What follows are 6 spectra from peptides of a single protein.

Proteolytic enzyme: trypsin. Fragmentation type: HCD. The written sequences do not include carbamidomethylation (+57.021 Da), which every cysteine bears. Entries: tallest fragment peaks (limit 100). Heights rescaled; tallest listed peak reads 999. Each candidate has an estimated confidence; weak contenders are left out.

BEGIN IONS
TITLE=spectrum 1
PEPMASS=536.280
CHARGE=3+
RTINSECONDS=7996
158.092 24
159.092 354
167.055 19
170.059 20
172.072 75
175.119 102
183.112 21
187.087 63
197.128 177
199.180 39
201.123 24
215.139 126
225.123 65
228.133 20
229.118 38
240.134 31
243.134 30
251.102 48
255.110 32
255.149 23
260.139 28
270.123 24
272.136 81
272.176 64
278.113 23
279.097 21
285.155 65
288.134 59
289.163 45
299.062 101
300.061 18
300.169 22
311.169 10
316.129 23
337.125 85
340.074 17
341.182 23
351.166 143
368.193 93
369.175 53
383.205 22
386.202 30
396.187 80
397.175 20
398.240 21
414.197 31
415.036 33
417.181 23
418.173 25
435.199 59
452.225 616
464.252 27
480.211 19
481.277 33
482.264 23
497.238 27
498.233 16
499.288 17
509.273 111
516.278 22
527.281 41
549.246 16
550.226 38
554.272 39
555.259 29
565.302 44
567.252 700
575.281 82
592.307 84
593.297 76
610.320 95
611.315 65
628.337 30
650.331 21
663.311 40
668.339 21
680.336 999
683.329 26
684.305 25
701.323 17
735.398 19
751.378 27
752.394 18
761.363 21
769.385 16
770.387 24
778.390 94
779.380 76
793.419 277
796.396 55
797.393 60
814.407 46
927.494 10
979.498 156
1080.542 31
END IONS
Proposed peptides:
  EIGNLTWILDYNR, probability 0.99
Peaks accounted for:
158.092: y1-NH3
159.092: immonium W
172.072: internal GN
175.119: y1
201.123: internal LD-CO
215.139: a2
225.123: b2-H2O
228.133: internal NL
229.118: internal LD
243.134: b2
251.102: internal DY-CO
260.139: internal TW-CO
270.123: internal TW-H2O
272.136: y2-NH3
272.176: internal WI-CO
278.113: internal YN
279.097: internal DY
285.155: internal IGN
288.134: internal TW
289.163: y2
300.169: internal WI
386.202: a4
396.187: b4-H2O
397.175: b4-NH3
398.240: internal IGNL
414.197: b4
435.199: y3-NH3
452.225: y3
499.288: a5
509.273: b5-H2O
527.281: b5
549.246: y4-H2O
550.226: y4-NH3
567.252: y4
610.320: b6-H2O
663.311: y5-NH3
680.336: y5
793.419: y6
796.396: b7-H2O
814.407: b7
927.494: b8
979.498: y7
1080.542: y8

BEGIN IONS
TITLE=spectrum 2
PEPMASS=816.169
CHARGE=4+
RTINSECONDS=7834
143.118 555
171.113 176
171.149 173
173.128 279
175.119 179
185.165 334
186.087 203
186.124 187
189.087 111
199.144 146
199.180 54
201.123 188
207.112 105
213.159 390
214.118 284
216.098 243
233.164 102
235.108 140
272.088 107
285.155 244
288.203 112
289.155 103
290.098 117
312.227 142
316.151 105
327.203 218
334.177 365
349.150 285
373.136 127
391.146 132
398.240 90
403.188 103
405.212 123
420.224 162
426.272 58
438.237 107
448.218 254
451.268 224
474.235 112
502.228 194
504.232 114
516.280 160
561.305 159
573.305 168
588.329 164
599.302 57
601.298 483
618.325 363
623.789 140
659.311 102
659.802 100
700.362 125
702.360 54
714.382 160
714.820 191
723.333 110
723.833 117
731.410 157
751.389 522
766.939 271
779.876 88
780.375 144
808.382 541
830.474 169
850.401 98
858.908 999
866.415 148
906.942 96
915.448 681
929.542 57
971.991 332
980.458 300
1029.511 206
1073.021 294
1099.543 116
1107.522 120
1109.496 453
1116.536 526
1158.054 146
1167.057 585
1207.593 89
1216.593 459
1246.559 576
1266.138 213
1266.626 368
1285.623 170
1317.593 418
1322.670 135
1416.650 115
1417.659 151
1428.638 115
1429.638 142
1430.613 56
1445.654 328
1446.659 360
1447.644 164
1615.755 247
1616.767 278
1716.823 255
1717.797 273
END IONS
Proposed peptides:
  GIYANVIVVTSSDLLTGIQAHENDYHYLR, probability 0.99
Peaks accounted for:
143.118: a2
171.113: b2
171.149: internal VV-CO
173.128: internal VT-CO
175.119: y1
185.165: internal VI-CO
186.087: internal AN
186.124: internal NV-CO
189.087: internal TS
199.144: internal VV
201.123: internal VT
207.112: internal YA-CO
213.159: internal VI
214.118: internal NV
235.108: internal YA
272.088: internal SSD-H2O
285.155: internal ANV
288.203: y2
290.098: internal SSD
312.227: internal VIV
316.151: internal SDL
327.203: internal NVI
334.177: b3
349.150: internal YAN
391.146: internal TSSD
398.240: internal ANVI
405.212: b4
426.272: internal NVIV
448.218: internal YANV
451.268: y3
502.228: b5-NH3
588.329: y4
601.298: b6-NH3
618.325: b6
623.789: y9(2+)
714.382: b7-NH3
714.820: y11-NH3(2+)
723.333: y11(2+)
723.833: y11(2+) iso1
731.410: b7
751.389: y5
779.876: y12(2+)
780.375: y12(2+) iso1
808.382: y13(2+)
830.474: b8
850.401: y14-NH3(2+)
858.908: y14(2+)
866.415: y6
906.942: y15-NH3(2+)
915.448: y15(2+)
929.542: b9
971.991: y16(2+)
980.458: y7
1029.511: y17(2+)
1073.021: y18(2+)
1107.522: y19-H2O(2+)
1109.496: y8
1116.536: y19(2+)
1158.054: y20-H2O(2+)
1167.057: y20(2+)
1207.593: y21-H2O(2+)
1216.593: y21(2+)
1246.559: y9
1266.138: y22(2+)
1317.593: y10
1322.670: y23(2+)
1428.638: y11-NH3
1429.638: y11-NH3 iso1
1445.654: y11
1446.659: y11 iso1
1615.755: y13
1616.767: y13 iso1
1716.823: y14

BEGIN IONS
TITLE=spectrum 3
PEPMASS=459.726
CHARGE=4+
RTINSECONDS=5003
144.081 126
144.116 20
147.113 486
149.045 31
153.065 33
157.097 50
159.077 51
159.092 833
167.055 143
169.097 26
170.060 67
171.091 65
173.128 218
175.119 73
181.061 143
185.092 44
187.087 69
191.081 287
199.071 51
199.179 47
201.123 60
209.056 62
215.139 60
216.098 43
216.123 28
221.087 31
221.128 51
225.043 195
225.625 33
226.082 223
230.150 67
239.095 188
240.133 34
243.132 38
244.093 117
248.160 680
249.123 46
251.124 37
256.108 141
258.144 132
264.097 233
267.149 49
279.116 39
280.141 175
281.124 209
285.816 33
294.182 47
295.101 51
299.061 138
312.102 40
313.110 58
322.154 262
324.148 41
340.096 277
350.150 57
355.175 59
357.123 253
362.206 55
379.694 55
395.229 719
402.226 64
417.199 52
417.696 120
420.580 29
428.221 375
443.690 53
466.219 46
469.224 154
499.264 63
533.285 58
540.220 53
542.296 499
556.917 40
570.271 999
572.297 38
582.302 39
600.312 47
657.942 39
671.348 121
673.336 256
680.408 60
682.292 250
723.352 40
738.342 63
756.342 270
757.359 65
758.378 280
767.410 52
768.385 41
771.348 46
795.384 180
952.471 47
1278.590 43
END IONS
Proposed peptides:
  AAHWTDLWPSATHSQK, probability 0.99
Peaks accounted for:
147.113: y1
159.092: immonium W
258.144: y2-NH3
280.141: b3
285.816: y8(3+)
362.206: y3
379.694: y7(2+)
428.221: y8(2+)
466.219: b4
499.264: y4
540.220: internal HWTD
582.302: y5-H2O
600.312: y5
671.348: y6
682.292: b6
758.378: y7
795.384: b7

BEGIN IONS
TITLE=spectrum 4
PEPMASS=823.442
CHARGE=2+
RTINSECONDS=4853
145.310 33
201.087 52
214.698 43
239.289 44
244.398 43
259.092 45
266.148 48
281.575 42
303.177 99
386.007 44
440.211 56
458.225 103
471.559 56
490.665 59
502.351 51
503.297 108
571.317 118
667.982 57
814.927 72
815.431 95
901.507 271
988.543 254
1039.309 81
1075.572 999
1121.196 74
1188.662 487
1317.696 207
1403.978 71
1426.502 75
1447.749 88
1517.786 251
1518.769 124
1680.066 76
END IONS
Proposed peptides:
  KAEEISSGDLITVAGR, probability 0.99
Peaks accounted for:
201.087: internal AE
259.092: internal EE
303.177: y3
440.211: b4-H2O
458.225: b4
503.297: y5
571.317: b5
814.927: parent-NH3(2+)
815.431: parent-NH3(2+) iso1
901.507: y9
988.543: y10
1075.572: y11
1188.662: y12
1317.696: y13
1517.786: y15

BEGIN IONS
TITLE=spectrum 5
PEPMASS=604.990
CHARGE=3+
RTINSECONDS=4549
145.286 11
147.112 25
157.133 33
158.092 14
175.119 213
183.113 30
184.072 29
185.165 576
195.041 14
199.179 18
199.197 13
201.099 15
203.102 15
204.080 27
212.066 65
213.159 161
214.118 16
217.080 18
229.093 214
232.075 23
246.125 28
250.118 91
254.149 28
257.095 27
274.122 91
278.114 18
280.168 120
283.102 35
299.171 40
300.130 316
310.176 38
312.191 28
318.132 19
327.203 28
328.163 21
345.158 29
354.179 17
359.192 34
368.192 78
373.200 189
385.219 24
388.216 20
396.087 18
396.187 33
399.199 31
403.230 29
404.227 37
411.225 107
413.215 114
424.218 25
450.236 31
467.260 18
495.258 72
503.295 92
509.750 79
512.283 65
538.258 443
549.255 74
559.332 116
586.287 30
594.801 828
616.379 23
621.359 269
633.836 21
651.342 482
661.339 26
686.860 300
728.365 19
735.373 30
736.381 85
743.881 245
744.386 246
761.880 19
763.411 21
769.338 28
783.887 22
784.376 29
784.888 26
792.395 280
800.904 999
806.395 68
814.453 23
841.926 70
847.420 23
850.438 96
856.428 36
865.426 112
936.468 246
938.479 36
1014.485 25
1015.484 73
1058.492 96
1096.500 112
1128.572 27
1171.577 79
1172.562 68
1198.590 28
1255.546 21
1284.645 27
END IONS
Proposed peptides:
  LVNNAILGGTDADRVER, probability 0.99
Peaks accounted for:
158.092: y1-NH3
175.119: y1
185.165: a2
201.099: internal NN-CO
213.159: b2
214.118: internal VN
217.080: internal TD
229.093: internal NN
280.168: y4(2+)
299.171: internal NAI
300.130: internal NNA
310.176: b3-NH3
327.203: b3
328.163: internal VNN
373.200: y6(2+)
385.219: y3-H2O
399.199: internal VNNA
403.230: y3
413.215: internal NNAI
424.218: b4-NH3
495.258: b5-NH3
509.750: y9(2+)
512.283: b5
538.258: y10(2+)
559.332: y4
586.287: y11-NH3(2+)
594.801: y11(2+)
651.342: y12(2+)
686.860: y13(2+)
728.365: y6-NH3
735.373: y14-NH3(2+)
743.881: y14(2+)
744.386: y14(2+) iso1
792.395: y15-NH3(2+)
800.904: y15(2+)
841.926: y16-NH3(2+)
850.438: y16(2+)
1058.492: y10-NH3
1171.577: y11-NH3
1284.645: y12-NH3

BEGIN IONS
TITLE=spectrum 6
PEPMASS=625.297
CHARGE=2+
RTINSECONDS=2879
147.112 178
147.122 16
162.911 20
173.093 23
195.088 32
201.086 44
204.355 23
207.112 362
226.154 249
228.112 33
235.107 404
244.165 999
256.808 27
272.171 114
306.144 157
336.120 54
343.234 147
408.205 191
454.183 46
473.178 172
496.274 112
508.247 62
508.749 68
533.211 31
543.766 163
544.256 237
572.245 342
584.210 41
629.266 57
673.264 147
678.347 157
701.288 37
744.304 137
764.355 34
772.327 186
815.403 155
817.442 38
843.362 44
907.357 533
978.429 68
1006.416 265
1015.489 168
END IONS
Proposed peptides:
  YAAEHGYDVPK, probability 0.99
Peaks accounted for:
147.112: y1
173.093: internal AE-CO
195.088: internal HG
201.086: internal AE
207.112: a2
226.154: y2-H2O
235.107: b2
244.165: y2
306.144: b3
336.120: internal GYD
343.234: y3
408.205: y7(2+)
454.183: b8(2+)
473.178: internal HGYD
508.247: y9(2+)
508.749: y9(2+) iso1
543.766: y10(2+)
572.245: b5
629.266: b6
678.347: y6
815.403: y7
907.357: b8
978.429: a9
1006.416: b9
1015.489: y9

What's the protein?
Pyruvate dehydrogenase E1 component (B9G79_16325, A0A1Z3NC53, Bdellovibrio bacteriovorus).

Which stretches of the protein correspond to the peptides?
YAAEHGYDVPK (160-170), EIGNLTWILDYNR (199-211), LVNNAILGGTDADRVER (219-235), GIYANVIVVTSSDLLTGIQAHENDYHYLR (779-807), KAEEISSGDLITVAGR (820-835), AAHWTDLWPSATHSQK (922-937).

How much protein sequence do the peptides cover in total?
That is 102 of 938 residues, so 11%.